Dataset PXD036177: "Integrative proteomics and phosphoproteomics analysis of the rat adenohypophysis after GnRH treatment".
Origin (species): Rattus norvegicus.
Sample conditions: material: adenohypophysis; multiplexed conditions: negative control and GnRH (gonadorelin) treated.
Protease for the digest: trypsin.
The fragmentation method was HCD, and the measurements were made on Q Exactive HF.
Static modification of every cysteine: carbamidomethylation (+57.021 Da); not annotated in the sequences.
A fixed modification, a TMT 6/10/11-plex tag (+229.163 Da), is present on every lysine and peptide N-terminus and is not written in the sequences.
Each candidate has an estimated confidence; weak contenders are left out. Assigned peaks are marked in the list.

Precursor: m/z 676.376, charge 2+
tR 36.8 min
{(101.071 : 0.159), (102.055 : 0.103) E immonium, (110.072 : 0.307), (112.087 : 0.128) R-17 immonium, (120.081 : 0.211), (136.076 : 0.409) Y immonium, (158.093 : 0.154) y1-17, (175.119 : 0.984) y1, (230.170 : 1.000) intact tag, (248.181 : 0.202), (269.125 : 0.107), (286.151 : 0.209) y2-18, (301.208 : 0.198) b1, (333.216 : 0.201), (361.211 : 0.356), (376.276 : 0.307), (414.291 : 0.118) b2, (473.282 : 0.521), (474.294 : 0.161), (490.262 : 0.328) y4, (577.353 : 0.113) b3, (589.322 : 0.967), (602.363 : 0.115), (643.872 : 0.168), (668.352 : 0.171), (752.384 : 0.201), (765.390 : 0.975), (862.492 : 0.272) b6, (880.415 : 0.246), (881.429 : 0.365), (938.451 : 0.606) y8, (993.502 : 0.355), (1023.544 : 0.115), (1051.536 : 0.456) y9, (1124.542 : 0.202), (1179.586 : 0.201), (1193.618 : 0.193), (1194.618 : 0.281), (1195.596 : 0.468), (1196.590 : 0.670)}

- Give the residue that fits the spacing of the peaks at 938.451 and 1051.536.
  The gap is 113.085, which matches leucine or isoleucine (L/I), residue mass 113.084.

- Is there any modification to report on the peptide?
  Modifications to report: none.

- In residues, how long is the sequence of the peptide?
  Residue count: 10.

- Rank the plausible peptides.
  ALYLGDVSER [high]